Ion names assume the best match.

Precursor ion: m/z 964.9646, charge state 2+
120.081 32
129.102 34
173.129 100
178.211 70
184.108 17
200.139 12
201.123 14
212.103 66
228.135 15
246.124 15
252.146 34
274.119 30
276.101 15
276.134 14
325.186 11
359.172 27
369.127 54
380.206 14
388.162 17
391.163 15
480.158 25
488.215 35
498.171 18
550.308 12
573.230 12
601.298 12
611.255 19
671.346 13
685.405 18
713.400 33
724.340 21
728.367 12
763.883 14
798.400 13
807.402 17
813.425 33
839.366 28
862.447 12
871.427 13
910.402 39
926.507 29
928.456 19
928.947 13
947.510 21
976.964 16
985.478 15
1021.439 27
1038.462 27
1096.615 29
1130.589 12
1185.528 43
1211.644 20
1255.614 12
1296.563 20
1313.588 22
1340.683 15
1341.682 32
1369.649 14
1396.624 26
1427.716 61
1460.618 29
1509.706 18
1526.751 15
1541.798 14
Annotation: -
Best candidate: no confident match

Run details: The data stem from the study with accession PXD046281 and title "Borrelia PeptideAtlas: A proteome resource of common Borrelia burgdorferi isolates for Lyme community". Origin (species): Borreliella burgdorferi. Sample conditions: run type: fraction series; strain: B31-5A4; extract: total proteome, high pH reversed-phase fractionation; fraction: fraction 7.